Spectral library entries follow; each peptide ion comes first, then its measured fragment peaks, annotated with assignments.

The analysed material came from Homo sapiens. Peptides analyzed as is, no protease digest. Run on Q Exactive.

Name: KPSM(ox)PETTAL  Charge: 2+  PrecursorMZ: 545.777
127.086 2
129.102 9
132.102 11 y1
141.102 2
155.081 2
169.097 2
169.133 2
173.092 2
203.139 9 y2
226.155 2 b2
227.102 2
254.160 1
310.139 1
329.664 1
343.662 1 b6²⁺
396.222 2 b4-CH4SO
445.234 2
453.242 1
460.221 3 b4
465.755 2
488.258 1
497.286 6
536.285 5
558.221 2 int. PSM(ox)PE
592.305 8
631.329 1 y6
686.312 3 b6
696.396 2
708.336 2
723.362 2 b7-CH4SO
724.286 2
734.365 2
742.305 1
769.354 5 b7-H2O
787.361 4 b7
788.379 2
804.458 2
806.404 4
813.344 1
817.404 5
824.430 15
828.369 2
845.401 17
846.394 5
852.393 7
870.403 17 b8-H2O
877.438 6
888.413 15 b8
895.450 14 b9-CH4SO
923.509 11
933.484 1
935.552 5
941.432 8 b9-H2O
952.522 8
958.481 7
959.448 15 b9
961.534 4
962.554 2
976.513 6
1020.554 15
1054.531 3
1072.559 11
1089.586 100
1309.709 2
Chance of being right: 99%

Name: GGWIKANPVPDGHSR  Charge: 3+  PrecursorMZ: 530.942
120.080 3
129.102 9
132.101 6
138.128 2
157.097 2
159.092 3 immonium W
170.154 7
226.063 2
229.153 2
254.162 5
301.129 4 b3
302.197 5
334.658 4 y6²⁺
337.259 5
364.201 2 b7²⁺
369.181 2
376.189 4
385.268 7
412.722 5 b8²⁺
414.212 2 b4
428.265 3 int. WIK
431.215 2
442.278 4
444.728 3
453.332 26
456.230 19 y4
467.349 4
481.251 4
498.795 7
504.286 4
521.802 8
571.258 3 y5
605.347 2
613.344 5 b6
614.329 2
632.357 5
651.287 3 y6-NH3
658.386 3
662.355 4
667.364 23
668.310 100 y6
710.360 6 b7-NH3
727.389 81 b7
741.404 3
770.358 3
791.396 4
806.484 3
807.419 5 b8-NH3
817.398 2
826.481 14
850.490 3
876.490 2
913.481 12
931.487 2
946.542 25
978.582 8
1036.969 2
1041.593 26
1043.565 18
1448.809 23
1477.722 17
1492.842 83
1572.807 8
1590.814 88 p
Chance of being right: 99%

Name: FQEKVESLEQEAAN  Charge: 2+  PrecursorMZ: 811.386
120.081 54 immonium F
129.102 23
133.061 63 y1
141.212 16
145.061 16
187.070 19 y2-NH3
204.098 21 y2
240.099 30
258.109 69 y3-NH3
259.108 17 b2-NH3
276.135 43 b2
324.232 19
334.808 19
369.143 18
405.179 19 b3
545.776 33 b9²⁺
546.869 28
559.204 25
761.382 71 b6
893.418 90
896.421 46
943.477 45 b8-H2O
961.495 100 b8
1072.529 38 b9-H2O
1090.531 83 b9
1218.594 48 b10
1620.911 39
Chance of being right: 99%

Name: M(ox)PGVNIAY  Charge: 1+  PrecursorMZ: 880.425
120.080 5
123.336 5
129.102 5
136.062 6
138.055 5
147.076 6
152.056 7
204.087 5
228.134 4
245.095 10 b2
253.093 7
271.141 6 int. GVN
294.145 7
299.173 6 int. NIA
302.117 6 b3
324.128 4
337.189 6 b4-CH4SO
356.230 6
368.193 10 int. PGVN
373.190 18 a4
378.179 4
383.175 6 b4-H2O
384.226 6 int. GVNI
398.238 4 int. VNIA
401.183 29 b4
406.167 5
434.201 7
446.207 4
451.231 10 b5-CH4SO
455.263 7
481.275 11 int. PGVNI
493.379 9
497.210 5 b5-H2O
498.202 11 b5-NH3
515.226 23 b5
519.259 10
536.314 8
547.286 8
564.312 33 b6-CH4SO
583.292 6
590.295 7
600.318 21 a6
610.303 8 b6-H2O
611.285 12 b6-NH3
618.321 11
628.312 68 b6
635.353 34 b7-CH4SO
636.344 4
677.322 7
681.335 7 b7-H2O
682.324 7 b7-NH3
692.778 4
699.348 38 b7
732.870 7
733.383 29 y7
743.369 5
753.353 6
771.366 7
798.415 11
816.421 100 p-CH4SO
843.424 4
845.385 5
862.421 31 p-H2O
871.424 6
Chance of being right: 99%

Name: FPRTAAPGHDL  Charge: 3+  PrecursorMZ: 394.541
120.057 3
120.081 100 immonium F
129.102 3
132.102 10 y1
136.076 7
195.088 4 int. GH
235.147 5
240.136 3 int. AAP
247.129 2 y2
253.093 7 int. HD
254.161 8 int. PR
271.103 3
287.161 6 b5²⁺
292.139 12 int. PGH
310.115 4 int. GHD
376.261 3
382.217 2
384.187 19 y3
398.254 4
400.227 3 int. RTAA
403.710 2
406.172 5
407.167 30 int. PGHD
416.233 3
425.175 9
426.246 9 int. PRTA
441.209 15 y4
456.289 2
460.758 2
468.754 3
469.291 5
487.299 3
489.882 3
497.282 43 int. PRTAA
502.276 5 b4
511.300 3
520.247 7 y5-H2O
538.261 78 y5
542.294 2
545.320 32 a5
573.314 41 b5
585.375 6
595.268 3
609.298 5 y6
616.359 39 a6
617.351 3
644.350 23 b6
651.357 33
711.411 4
753.518 10
760.419 27
788.416 15
798.426 3 b8
903.442 47
907.493 5
918.484 7
921.453 19
935.498 13
1004.552 17
1016.524 11 y10-H2O
1032.541 14
1034.536 59 y10
1048.583 4
1109.590 4
Chance of being right: 99%